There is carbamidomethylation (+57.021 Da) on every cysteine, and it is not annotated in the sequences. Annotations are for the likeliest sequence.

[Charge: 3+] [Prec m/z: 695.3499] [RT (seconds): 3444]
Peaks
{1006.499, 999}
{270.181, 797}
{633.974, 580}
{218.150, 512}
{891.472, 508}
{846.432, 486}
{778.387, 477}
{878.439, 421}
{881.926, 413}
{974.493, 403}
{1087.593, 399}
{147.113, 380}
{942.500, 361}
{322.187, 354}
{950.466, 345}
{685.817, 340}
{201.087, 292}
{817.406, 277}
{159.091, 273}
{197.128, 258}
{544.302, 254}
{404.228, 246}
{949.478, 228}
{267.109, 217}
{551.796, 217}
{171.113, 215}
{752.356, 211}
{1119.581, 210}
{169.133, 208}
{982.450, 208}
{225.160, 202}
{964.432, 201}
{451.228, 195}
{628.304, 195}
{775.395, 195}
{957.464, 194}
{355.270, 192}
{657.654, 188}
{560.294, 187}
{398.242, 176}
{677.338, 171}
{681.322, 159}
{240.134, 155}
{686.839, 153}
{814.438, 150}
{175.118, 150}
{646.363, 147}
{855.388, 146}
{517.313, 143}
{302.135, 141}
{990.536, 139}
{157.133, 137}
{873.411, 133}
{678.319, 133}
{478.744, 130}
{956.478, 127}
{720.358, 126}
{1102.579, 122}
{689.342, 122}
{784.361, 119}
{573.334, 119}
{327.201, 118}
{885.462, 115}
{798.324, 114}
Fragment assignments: y1 147.113, y2 218.150, y3 404.228, y4 517.313, y5 646.363, y6 775.395, y7 846.432, y8 974.493, y9 1102.579, y9++ 551.796, y14++ 817.406, y15++ 881.926, y16++ 950.466, y16+++ 633.974, y17+++ 657.654, b3 322.187, b4 451.228, b6 681.322, b7 752.356, b9 982.450, b14++ 784.361, y8-H2O 956.478, y8-NH3 957.464, y8-H2O++ 478.744, y15-NH3++ 873.411, b9-H2O 964.432, a2 157.133, precursor-H2O+++ 689.342, int. TEA 302.135, immonium W 159.091
Sequences that fit:
1. LAHETEATEKQAEELWAK [99%]
Modifications: none
Calculated mass: 2083.0222 Da
Precursor error: +2.7 ppm
Intensity explained: 45%
Backbone bonds with an ion: 15 of 17
Neutral mass: 2083.028 Da
Probably co-isolated: VGIIGAGTM[Oxidation]GQGIAK [z=2] - b3 270.181, y6 573.334, y9 878.439, y10 949.478, y11 1006.499, y12 1119.581

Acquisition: Protein digestion was performed with trypsin.